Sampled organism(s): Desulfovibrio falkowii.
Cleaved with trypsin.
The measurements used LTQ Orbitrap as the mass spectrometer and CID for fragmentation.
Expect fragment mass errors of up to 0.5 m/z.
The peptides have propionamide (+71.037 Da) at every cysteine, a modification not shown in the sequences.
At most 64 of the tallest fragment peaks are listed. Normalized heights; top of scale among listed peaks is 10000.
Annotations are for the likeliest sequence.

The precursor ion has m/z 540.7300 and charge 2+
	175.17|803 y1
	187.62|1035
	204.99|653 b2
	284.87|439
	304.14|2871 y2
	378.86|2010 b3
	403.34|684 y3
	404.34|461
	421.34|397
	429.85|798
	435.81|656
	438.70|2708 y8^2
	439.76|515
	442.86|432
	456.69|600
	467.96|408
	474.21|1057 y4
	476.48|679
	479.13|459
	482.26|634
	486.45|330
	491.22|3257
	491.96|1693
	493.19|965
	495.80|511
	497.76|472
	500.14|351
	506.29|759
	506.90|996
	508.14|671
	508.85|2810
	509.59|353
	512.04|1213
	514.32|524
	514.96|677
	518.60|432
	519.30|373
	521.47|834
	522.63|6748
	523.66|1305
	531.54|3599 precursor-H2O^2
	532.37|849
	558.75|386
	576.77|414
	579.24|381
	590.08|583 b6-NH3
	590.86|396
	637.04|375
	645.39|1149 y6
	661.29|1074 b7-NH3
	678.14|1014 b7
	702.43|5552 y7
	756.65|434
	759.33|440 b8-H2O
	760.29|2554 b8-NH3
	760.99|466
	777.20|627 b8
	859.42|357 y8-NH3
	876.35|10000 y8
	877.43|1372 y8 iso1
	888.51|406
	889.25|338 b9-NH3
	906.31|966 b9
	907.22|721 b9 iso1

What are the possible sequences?
GM[+15.9949]CGGNAVER (0.99)

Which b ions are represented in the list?
b2, b3, b7, b8 and b9.